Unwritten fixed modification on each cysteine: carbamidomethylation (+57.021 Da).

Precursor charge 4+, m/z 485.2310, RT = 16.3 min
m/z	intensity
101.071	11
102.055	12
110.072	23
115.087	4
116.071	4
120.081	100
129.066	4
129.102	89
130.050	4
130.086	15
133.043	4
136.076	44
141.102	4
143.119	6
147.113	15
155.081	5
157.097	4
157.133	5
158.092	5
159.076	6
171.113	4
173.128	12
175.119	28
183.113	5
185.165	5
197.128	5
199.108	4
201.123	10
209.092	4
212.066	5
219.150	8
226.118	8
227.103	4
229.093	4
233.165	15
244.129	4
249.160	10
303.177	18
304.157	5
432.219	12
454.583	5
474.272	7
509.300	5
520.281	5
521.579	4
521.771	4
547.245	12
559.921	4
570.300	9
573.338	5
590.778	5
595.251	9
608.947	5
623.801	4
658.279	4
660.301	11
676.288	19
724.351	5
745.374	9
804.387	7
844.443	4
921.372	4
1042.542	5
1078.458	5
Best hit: LFDDKLQNCKEDEQR
Match probability: 99%
PTMs: only the fixed ones; Molecular formula: C80H128N24O30S; Precursor mass error: +0.0 ppm; Intensity explained: 42%; Measured neutral mass: 1936.895 Da; Order not fixed by the main ion series: L6-Q7, N8-C9
Peak labels: 175.119 is y(1) +R, 303.177 is y(2) +Q, 432.219 is y(3) +E, 547.245 is y(4) +D, 676.288 is y(5) +E, 804.387 is y(6) +K, 1078.458 is y(8) +NC, 660.301 is y(10)++ +LQ, 724.351 is y(11)++ +K, 521.579 is y(12)+++ +D, 559.921 is y(13)+++ +D, 608.947 is y(14)+++ +F, 158.092 is y(1)-NH3, 658.279 is y(5)-H2O, 595.251 is y(9)-NH3++, 233.165 is a(2), 101.071 is imm Q, 102.055 is imm E, 120.081 is imm F, 133.043 is imm C(cam)

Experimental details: The sample was taken from Homo sapiens. Recorded for this sample: material: peripheral blood mononuclear cells; treatment: inflammatory stimulation plus dexamethasone; extract: cytoplasmic proteins. Enzymatic digestion was performed using trypsin. The peptide ions were fragmented by HCD.